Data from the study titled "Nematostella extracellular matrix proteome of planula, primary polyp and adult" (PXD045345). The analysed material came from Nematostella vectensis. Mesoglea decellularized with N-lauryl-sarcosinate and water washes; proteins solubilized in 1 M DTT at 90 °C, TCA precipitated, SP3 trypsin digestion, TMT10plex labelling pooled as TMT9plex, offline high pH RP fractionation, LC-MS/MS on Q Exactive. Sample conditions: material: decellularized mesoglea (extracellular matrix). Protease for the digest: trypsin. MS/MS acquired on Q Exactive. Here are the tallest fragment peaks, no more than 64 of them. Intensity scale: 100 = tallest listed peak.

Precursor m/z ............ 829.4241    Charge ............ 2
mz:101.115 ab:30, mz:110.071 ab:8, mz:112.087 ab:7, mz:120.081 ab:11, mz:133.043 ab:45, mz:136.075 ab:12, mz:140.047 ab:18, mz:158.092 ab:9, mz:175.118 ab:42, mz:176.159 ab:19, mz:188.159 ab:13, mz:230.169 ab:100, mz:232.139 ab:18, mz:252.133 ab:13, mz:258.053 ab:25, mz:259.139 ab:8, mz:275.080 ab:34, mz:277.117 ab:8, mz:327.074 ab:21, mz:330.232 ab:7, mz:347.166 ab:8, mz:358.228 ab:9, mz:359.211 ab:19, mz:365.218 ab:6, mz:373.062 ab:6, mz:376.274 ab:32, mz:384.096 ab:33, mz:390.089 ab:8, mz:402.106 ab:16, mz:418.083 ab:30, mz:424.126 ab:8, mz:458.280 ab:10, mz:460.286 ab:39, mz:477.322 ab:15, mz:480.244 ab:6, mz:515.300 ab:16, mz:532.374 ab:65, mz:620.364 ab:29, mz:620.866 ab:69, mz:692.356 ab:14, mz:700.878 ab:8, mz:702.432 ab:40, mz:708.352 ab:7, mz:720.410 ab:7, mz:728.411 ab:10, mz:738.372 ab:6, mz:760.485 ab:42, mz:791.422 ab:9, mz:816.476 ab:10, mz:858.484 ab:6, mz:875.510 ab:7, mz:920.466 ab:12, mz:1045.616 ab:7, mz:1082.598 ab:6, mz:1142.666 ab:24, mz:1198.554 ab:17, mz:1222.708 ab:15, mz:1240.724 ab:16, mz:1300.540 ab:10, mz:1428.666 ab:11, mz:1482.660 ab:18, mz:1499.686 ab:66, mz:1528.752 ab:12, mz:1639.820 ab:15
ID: [+229.1629]-QNGYVEYDALTR
Certainty: highly likely, 90%
Formula: C70[13C]4H113N18[15N]O24 | Theoretical neutral mass: 1656.8310 Da | Share of listed intensity explained: 23% | From protein: E3 UFM1-protein ligase 1 homolog (v1g184952, A7S2N8) | Location: 264-275 | Precursor neutral mass: 1656.834 Da | Residues whose order the peaks leave open: N2-Y4, Y7-D8, A9-T11
What each peak is: 112.087 is immonium R-NH3, 136.075 is immonium Y, 158.092 is y1-NH3, 175.118 is y1, 230.169 is intact tag, 259.139 is y2-NH3, 330.232 is a1, 358.228 is b1, 460.286 is y4, 692.356 is b4, 738.372 is y6, 791.422 is b5, 920.466 is b6, 1198.554 is b8